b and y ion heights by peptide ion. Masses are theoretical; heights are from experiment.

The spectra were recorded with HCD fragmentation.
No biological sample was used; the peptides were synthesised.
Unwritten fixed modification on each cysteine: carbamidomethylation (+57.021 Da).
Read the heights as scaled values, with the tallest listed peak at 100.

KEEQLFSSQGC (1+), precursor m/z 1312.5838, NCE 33
179.048	14	y_1
236.070	18	y_2
258.145	32	b_2
364.129	19	y_3
387.187	15	b_3
451.161	19	y_4
515.246	40	b_4
538.193	19	y_5
628.330	99	b_5
685.261	18	y_6
775.398	100	b_6
798.345	14	y_7
862.430	53	b_7
926.404	5	y_8
949.463	29	b_8
1055.446	3	y_9
1077.521	37	b_9
1134.543	15	b_10

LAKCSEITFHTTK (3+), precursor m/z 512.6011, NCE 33
147.113	25	y_1
185.128	17	b_2
243.637	12	y_4²⁺
248.160	13	y_2
317.171	14	y_5²⁺
345.168	14	b_6²⁺
367.695	10	y_6²⁺
424.237	3	y_7²⁺
473.254	11	b_4
486.267	51	y_4
532.275	4	y_9²⁺
560.286	10	b_5
612.290	19	y_10²⁺
633.336	50	y_5
676.337	31	y_11²⁺
689.329	61	b_6
711.856	21	y_12²⁺
734.383	100	y_6
802.413	4	b_7
847.467	30	y_7
976.510	3	y_8
1063.542	18	y_9
1223.573	16	y_10

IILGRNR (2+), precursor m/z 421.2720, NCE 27
175.119	100	y_1
227.175	92	b_2
308.188	24	y_5²⁺
364.730	55	y_6²⁺
502.284	17	y_4
615.369	99	y_5

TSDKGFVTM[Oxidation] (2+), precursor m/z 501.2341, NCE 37
166.053	100	y_1
189.087	11	b_2
267.101	63	y_2
304.114	4	b_3
366.169	3	y_3
368.187	1	b_7²⁺
432.209	4	b_4
489.230	10	b_5
636.299	18	b_6
698.354	2	y_6
735.367	8	b_7
813.381	4	y_7
836.415	3	b_8
900.413	2	y_8

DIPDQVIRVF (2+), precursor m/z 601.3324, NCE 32
166.086	6	y_1
229.118	6	b_2
265.155	3	y_2
381.237	1	y_6²⁺
421.256	18	y_3
487.277	100	y_8²⁺
534.340	36	y_4
633.408	30	y_5
668.325	1	b_6
761.467	52	y_6
876.494	64	y_7
937.510	3	b_8
973.547	72	y_8
1036.579	1	b_9

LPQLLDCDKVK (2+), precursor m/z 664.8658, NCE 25
147.113	8	y_1
211.144	7	b_2
246.181	4	y_2
339.203	11	b_3
374.276	6	y_3
452.287	11	b_4
489.303	1	y_4
495.768	1	y_8²⁺
542.279	1	b_9²⁺
559.797	15	y_9²⁺
565.371	7	b_5
591.813	6	b_10²⁺
608.324	100	y_10²⁺
649.334	11	y_5
680.398	9	b_6
764.361	14	y_6
840.428	1	b_7
877.445	17	y_7
955.455	5	b_8
990.529	13	y_8
1083.550	4	b_9
1118.587	9	y_9
1182.619	5	b_10
1215.640	2	y_10

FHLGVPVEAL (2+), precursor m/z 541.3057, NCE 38
132.102	63	y_1
203.139	47	y_2
285.135	46	b_2
326.184	30	b_6²⁺
398.219	27	b_3
455.240	28	b_4
554.309	100	b_5
651.361	14	b_6
750.430	25	b_7
879.472	15	b_8
950.509	4	b_9

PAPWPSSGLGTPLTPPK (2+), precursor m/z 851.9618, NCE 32
147.113	14	y_1
169.097	24	b_2
244.166	24	y_2
266.150	18	b_3
341.218	100	y_3
442.266	7	y_4
452.229	10	b_4
626.351	22	y_13²⁺
652.403	19	y_6
719.390	10	y_14²⁺
767.917	15	y_15²⁺
803.435	8	y_16²⁺
810.472	12	y_8
980.578	4	y_10
1067.609	9	y_11
1154.642	6	y_12
1251.694	85	y_13